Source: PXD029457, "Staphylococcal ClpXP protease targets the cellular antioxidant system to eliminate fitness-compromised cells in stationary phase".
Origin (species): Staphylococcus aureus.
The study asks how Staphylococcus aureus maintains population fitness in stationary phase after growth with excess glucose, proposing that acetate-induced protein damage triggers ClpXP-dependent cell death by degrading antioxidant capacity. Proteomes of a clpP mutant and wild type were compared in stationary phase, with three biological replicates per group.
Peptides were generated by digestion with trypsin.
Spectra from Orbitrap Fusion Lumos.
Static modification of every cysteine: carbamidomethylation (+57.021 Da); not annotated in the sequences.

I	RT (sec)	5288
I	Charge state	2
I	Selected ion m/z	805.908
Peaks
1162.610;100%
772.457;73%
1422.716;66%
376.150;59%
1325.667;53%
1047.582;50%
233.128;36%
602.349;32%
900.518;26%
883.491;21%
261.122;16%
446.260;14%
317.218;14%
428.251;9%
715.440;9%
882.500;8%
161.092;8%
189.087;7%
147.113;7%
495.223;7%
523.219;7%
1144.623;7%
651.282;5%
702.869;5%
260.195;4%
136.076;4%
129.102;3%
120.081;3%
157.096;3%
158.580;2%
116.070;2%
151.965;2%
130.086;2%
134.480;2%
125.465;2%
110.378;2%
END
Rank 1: TSPYDFQGLGVEGLK 99%
Mods: none | Theoretical neutral mass: 1609.7988 Da | Cleavages seen: 12 of 14 | Precursor neutral mass: 1609.801 Da
Peak labels:
147.113 y1 +K
260.195 y2 +L
317.218 y3 +G
446.260 y4 +E
602.349 y6 +GV
715.440 y7 +L
772.457 y8 +G
900.518 y9 +Q
1047.582 y10 +F
1162.610 y11 +D
1325.667 y12 +Y
1422.716 y13 +P
189.087 b2 +TS
129.102 y1-H2O
130.086 y1-NH3
428.251 y4-H2O
882.500 y9-H2O
883.491 y9-NH3
161.092 a2
157.096 int. GV
233.128 int. PY-CO
261.122 int. PY
376.150 int. PYD
523.219 int. PYDF
120.081 immonium F
136.076 immonium Y